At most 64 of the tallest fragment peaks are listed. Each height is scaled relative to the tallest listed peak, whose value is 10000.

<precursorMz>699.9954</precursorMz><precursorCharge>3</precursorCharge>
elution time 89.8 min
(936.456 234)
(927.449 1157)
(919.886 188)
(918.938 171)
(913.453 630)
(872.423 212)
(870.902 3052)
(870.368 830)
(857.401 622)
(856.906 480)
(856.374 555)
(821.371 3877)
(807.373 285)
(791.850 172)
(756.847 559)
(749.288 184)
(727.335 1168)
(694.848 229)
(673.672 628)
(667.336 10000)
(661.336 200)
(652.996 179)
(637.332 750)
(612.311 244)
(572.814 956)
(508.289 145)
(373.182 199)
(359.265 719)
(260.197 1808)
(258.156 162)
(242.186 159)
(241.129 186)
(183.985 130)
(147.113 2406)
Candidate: TRDIGS(+79.97)DEEREEIEVLK
Probability correct: 0.99
Formula: C83H141N24O37P; Intensity explained: 88%; Cleavages seen: 10 of 16; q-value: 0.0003; From protein: BUD13 homolog (bud-13, P30640); Location: 52-68; Species: Caenorhabditis elegans; Order not fixed by the main ion series: T1-R2, I4-S6, R10-E12, I13-E14
Peak labels:
(936.456 234) [unknown]
(927.449 1157) [b16-H3PO4++]
(919.886 188) [b15++]
(918.938 171) [unknown]
(913.453 630) [unknown]
(872.423 212) [unknown]
(870.902 3052) [b15-H3PO4++]
(870.368 830) [b14++]
(857.401 622) [unknown]
(856.906 480) [unknown]
(856.374 555) [b8-H3PO4+]
(821.371 3877) [b14-H3PO4++]
(807.373 285) [unknown]
(791.850 172) [unknown]
(756.847 559) [b13-H3PO4++]
(749.288 184) [b12++]
(727.335 1168) [b7-H3PO4+]
(694.848 229) [y11++]
(673.672 628) [unknown]
(667.336 10000) [p-H3PO4+++]
(661.336 200) [unknown]
(652.996 179) [unknown]
(637.332 750) [y10++]
(612.311 244) [b6-H3PO4+]
(572.814 956) [y9++]
(508.289 145) [y8++]
(373.182 199) [b3+]
(359.265 719) [y3+]
(260.197 1808) [y2+]
(258.156 162) [b2+]
(242.186 159) [y2-H2O+]
(241.129 186) [b2-NH3+]
(183.985 130) [unknown]
(147.113 2406) [y1+]

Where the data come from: organism=Caenorhabditis elegans. Recorded for this sample: material: whole animals, neuronal proteins labelled by TurboID; genotype: pan-neuronal pkc-1(A160E) gain of function; pan-neuronal TurboID; time: young adult; extract: streptavidin-enriched proteins, phosphopeptides. Digestion protease: trypsin. Acquisition details: instrument Q Exactive HF, fragmentation HCD.